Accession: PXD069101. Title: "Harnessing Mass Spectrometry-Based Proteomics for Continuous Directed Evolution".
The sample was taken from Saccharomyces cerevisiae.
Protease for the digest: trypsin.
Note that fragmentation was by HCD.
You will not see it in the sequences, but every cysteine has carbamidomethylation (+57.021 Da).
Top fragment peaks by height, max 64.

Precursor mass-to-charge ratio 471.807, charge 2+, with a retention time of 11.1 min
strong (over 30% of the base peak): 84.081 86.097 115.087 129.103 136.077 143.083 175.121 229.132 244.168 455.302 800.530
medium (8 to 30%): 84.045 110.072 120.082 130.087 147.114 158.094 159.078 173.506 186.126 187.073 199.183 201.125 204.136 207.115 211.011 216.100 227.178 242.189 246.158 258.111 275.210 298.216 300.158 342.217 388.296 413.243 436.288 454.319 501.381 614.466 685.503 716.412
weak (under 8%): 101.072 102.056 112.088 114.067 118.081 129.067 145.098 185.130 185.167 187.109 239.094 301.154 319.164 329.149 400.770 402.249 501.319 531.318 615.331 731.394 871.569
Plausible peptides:
1. ALEGALKIK, moderate
Peaks accounted for: 86.097 immonium L/I | 129.103 y1-H2O+ | 84.081 immonium K-NH3 | 147.114 y1+ | 130.087 y1-NH3+ | 501.381 y4+ | 436.288 y8++ | 388.296 y3+ | 242.189 y2-H2O+ | 84.045 immonium E-H2O | 102.056 immonium E | 185.130 b2+ | 871.569 y8+